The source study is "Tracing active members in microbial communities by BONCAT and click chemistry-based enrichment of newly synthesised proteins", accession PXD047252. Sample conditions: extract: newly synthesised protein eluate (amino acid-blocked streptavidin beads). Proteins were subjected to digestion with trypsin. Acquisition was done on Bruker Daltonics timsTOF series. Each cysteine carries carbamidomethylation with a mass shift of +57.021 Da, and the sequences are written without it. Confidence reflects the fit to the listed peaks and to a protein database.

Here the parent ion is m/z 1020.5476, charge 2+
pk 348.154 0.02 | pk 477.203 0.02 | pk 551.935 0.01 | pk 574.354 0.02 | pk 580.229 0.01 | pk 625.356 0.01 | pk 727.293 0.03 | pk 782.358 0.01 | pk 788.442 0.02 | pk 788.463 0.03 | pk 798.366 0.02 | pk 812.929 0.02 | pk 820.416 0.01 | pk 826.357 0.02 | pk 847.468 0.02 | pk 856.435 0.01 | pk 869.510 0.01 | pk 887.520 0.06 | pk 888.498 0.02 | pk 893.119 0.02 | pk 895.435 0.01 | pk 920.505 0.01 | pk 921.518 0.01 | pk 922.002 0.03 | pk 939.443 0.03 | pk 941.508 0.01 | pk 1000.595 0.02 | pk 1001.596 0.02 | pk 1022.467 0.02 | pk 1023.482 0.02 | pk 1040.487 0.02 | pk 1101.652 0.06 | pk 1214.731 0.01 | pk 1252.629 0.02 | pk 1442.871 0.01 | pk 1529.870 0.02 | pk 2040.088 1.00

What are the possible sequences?
AEFYSEVLTIVVDGKEIK
Certainty: 0.99

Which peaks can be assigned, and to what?
348.15 = b3; 574.35 = y5; 580.23 = b5-18; 727.29 = b6; 788.44 = y7; 798.37 = a7; 826.36 = b7; 869.51 = y8-18; 887.52 = y8; 920.51 = y16^2; 939.44 = b8; 1000.60 = y9; 1001.60 = y9+i; 1022.47 = b9-18; 1040.49 = b9; 1101.65 = y10; 1214.73 = y11; 1252.63 = b11; 1529.87 = y14; 2040.09 = precursor

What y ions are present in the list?
y5, y7, y8, y9, y10, y11, y14 and y16.

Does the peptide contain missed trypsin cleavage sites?
Missed after K15; count 1.

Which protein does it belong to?
Large ribosomal subunit protein bL25 (rplY, Q8XE69, Escherichia coli), residues 54 to 71.

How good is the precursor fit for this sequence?
Theory gives m/z 1020.5486; the error is then -1.0 ppm.